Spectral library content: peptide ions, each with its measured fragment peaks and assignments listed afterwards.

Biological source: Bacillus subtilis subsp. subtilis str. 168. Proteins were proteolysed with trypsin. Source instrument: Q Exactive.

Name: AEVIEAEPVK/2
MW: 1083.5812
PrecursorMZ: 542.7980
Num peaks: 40
102.055 15 immonium E
105.066 9
110.072 4
129.102 36 y1-H2O
130.086 16 y1-NH3
136.076 29
138.091 7
147.058 8
147.113 28 y1
155.082 12
169.133 8 int(PV-CO)
173.092 60 a2
183.113 31
185.165 26 int(VI-CO)
193.097 12
197.129 8 int(PV)
201.087 100 b2
201.122 33 int(EV-CO)
211.108 7 int(EV-H2O)
211.248 20
213.160 5 int(VI)
216.098 12
229.119 8 int(EV)
243.134 8 int(IE)
246.181 4 y2
275.208 8
298.141 5 int(AEP)
300.156 22 b3
301.064 14
343.233 50 y3
453.063 6
471.074 30
472.279 4 y4
489.341 6
654.341 7 y6-H2O
672.357 31 y6
785.438 27 y7
833.498 6
884.512 19 y8
962.538 4
Reliability: confident